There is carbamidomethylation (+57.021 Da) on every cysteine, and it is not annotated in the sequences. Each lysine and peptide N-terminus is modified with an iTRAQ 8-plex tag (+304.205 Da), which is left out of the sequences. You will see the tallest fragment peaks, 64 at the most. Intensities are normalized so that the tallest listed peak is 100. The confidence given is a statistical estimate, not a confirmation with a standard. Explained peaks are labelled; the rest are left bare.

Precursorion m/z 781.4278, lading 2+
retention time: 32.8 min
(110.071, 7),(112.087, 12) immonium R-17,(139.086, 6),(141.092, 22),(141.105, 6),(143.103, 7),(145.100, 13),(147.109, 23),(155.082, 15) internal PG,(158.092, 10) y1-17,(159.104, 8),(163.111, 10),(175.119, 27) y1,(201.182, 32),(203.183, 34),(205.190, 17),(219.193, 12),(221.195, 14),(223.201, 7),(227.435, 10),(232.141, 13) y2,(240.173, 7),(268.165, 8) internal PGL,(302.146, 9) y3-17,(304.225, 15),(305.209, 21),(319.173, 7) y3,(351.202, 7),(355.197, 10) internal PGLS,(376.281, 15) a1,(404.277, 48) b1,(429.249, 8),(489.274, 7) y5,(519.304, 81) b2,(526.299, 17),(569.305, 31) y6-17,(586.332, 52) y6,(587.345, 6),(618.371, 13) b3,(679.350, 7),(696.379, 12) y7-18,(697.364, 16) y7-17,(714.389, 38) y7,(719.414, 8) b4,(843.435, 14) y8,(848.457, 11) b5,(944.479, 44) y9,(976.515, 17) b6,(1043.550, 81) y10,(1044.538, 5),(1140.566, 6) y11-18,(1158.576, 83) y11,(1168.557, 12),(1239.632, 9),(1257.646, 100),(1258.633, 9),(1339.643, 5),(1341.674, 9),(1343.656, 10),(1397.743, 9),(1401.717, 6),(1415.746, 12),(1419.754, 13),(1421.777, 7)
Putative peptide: VDVTEQPGLSGR 99%
Mods: only the fixed ones
Monoisotopic mass: 1560.8414 Da
Error: -0.3 ppm
Protein match: Thioredoxin-related transmembrane protein 1 (A0A8C2NUA6)
Residues the ladder does not order: G8-L9

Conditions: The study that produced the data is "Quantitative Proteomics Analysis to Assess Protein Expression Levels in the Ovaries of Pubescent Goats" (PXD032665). Species sampled: Capra hircus. The sample: strain: Anhui white goat; material: ovary; itraq mix: prepubertal and pubertal ovaries. Enzymatic digestion was performed using trypsin. Instrument used: Q Exactive HF.